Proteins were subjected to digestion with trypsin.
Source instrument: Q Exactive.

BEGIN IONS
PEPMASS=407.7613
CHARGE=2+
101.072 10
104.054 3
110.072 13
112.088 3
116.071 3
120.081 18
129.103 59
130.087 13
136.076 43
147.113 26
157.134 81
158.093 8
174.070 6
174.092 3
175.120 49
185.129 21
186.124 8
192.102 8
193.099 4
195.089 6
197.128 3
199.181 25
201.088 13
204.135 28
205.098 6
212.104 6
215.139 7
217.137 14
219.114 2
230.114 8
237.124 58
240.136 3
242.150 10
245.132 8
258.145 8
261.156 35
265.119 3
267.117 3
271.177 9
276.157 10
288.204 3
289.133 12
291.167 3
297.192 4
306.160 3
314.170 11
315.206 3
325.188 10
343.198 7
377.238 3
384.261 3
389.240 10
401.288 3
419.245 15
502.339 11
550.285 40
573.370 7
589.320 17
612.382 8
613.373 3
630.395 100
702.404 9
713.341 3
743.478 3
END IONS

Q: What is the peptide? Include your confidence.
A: ALGATIIR, almost certain, 99%

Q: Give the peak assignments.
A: [(175.120, "y1"), (288.204, "y2"), (401.288, "y3"), (502.339, "y4"), (573.370, "y5"), (630.395, "y6"), (743.478, "y7"), (185.129, "b2"), (242.150, "b3"), (158.093, "y1-17"), (271.177, "y2-17"), (384.261, "y3-17"), (612.382, "y6-18"), (613.373, "y6-17"), (157.134, "a2"), (212.104, "int(GAT-18)"), (230.114, "int(GAT)"), (343.198, "int(LGAT)"), (112.088, "imm. R-17")]

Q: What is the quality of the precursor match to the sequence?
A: The expected m/z is 407.7609, making the error +1.0 ppm.

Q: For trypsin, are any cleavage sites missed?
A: No site was missed.

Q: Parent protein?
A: Cystathionine beta-synthase (NCU08216, Q7S3M7), residues 123 to 130.